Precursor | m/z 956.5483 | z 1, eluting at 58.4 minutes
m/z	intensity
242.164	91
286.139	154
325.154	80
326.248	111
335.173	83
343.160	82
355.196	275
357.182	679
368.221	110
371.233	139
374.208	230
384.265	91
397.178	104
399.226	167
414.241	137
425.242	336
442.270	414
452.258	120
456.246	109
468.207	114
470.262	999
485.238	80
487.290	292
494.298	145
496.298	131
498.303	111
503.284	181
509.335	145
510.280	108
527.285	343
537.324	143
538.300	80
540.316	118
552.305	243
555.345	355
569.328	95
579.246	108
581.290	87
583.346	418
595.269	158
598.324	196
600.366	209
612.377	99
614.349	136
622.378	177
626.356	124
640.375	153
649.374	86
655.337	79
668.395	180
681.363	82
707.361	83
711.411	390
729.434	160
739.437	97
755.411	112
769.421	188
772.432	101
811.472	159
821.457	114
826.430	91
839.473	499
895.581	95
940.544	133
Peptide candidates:
#1 AVDALLQGAV (prob. 45%)
#2 ALDGLLQQV (prob. 25%)
#3 LAGDLLQVQ (prob. 10%)
#4 IGDAILQIN (prob. 5%)
The fragments do not clearly separate these candidates.
Precursor neutral mass: 955.541 Da
Interpreted peaks (top candidate): 374.208: y4 | 487.290: y5 | 600.366: y6 | 286.139: b3 | 357.182: b4 | 470.262: b5 | 583.346: b6 | 711.411: b7 | 839.473: b9 | 769.421: y8-NH3 | 452.258: b5-H2O | 821.457: b9-H2O | 442.270: a5 | 555.345: a6 | 811.472: a9 | 399.226: internal-VDAL

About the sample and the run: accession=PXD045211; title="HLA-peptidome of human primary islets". The sample was prepared from Homo sapiens. Experimental condition: material: pancreatic islets; clinical group: non-diabetic donor; treatment: none (untreated); extract: HLA class I-bound peptides (W6/32 immunoprecipitation). These are peptides measured without any protease digest. The instrument in this experiment was timsTOF SCP.